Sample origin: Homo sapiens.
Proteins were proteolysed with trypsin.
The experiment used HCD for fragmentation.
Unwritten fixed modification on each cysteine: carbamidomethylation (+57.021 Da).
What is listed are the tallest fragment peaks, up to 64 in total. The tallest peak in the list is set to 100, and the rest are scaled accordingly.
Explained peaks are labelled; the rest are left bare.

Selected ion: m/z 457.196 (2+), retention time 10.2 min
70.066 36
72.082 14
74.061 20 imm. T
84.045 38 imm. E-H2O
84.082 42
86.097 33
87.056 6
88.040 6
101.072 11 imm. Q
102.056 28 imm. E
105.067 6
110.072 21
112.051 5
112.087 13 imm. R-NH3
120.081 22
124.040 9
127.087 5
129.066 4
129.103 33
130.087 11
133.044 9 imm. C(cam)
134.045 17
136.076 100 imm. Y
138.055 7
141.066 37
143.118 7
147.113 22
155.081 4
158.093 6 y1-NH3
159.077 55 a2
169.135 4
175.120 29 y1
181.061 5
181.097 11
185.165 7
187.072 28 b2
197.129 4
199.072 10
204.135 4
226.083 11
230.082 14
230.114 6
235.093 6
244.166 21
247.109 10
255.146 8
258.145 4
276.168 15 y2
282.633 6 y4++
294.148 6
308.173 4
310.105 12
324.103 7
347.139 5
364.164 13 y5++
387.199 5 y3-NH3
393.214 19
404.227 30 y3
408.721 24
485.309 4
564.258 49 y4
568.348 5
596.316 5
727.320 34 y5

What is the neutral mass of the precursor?
912.377 Da; that is (m/z − 1.00728) times 2.

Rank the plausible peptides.
GEYCQTR, probability 98%

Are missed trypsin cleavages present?
Missed sites: 0.

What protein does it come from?
E3 ubiquitin-protein ligase RING1 (RING1, Q06587), residues 276 to 282.

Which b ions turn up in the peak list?
b2.

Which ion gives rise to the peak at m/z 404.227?
At m/z 404.227 the ion is y3, which denotes the last 3 residues (QTR), charge 1+.